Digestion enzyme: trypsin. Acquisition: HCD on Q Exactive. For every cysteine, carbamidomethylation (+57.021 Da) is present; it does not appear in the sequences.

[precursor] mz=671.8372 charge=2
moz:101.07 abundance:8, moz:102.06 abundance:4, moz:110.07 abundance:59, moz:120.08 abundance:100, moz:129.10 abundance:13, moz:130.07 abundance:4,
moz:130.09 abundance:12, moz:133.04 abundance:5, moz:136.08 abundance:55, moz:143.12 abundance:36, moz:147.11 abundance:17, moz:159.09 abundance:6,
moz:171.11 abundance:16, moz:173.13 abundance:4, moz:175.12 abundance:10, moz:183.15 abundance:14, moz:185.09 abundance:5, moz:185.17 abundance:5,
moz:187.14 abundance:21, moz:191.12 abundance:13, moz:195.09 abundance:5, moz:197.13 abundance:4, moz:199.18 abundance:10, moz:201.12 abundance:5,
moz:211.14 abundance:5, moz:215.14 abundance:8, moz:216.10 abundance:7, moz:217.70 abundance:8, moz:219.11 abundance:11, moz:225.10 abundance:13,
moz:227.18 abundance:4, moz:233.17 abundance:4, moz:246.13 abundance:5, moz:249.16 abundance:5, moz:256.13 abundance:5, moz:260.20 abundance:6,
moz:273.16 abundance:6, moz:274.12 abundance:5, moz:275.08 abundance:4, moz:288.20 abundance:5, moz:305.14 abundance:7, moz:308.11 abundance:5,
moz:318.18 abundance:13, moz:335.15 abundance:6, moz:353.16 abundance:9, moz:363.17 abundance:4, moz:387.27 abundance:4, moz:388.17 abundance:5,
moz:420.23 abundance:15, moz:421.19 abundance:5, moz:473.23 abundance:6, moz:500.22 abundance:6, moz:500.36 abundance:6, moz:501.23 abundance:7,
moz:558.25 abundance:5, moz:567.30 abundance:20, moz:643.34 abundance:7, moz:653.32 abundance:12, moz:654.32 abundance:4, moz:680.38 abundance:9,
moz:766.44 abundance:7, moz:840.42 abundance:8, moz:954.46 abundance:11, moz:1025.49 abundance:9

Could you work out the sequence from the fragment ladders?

Precursor: m/z 671.8372; charge: 2+; neutral mass: 1341.660 Da.

The y series goes from the C-terminus, and its starting value is water plus a proton (19.018):
y1 147.11: +128.09 = K
y2 260.20: +113.09 = L/I
y3 420.23: +160.03 = C(+57.02)
y4 567.30: +147.07 = F
y5 680.38: +113.08 = L/I
y6 840.42: +160.04 = C(+57.02)
y7 954.46: +114.04 = N
y8 1025.49: +71.03 = A
Taking the last y ion from MH+ leaves 317.18 = a gap, not read here

b series, read from the N-terminus, beginning at a proton (1.007):
b2 171.11: +170.10 = tentatively A + V, or G + L/I, order unknown
b3 318.18: +147.07 = F

Combined: [170.10 Da]FANCLFCLK. These steps give only the mass of each gap. Read L as L or I.

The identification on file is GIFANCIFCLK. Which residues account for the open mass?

Gap 170.10 -> GI (170.106)
Calculated mass 1341.657 Da; observed 1341.660 Da.

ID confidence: 99%
Identified fragments: 147.11 (y1) | 260.20 (y2) | 420.23 (y3) | 567.30 (y4) | 680.38 (y5) | 840.42 (y6) | 954.46 (y7) | 1025.49 (y8) | 171.11 (b2) | 318.18 (b3) | 129.10 (y1-H2O) | 130.09 (y1-NH3) | 143.12 (a2) | 388.17 (NCI internal) | 421.19 (CIF internal) | 120.08 (imm(F)) | 133.04 (imm(C(cam)))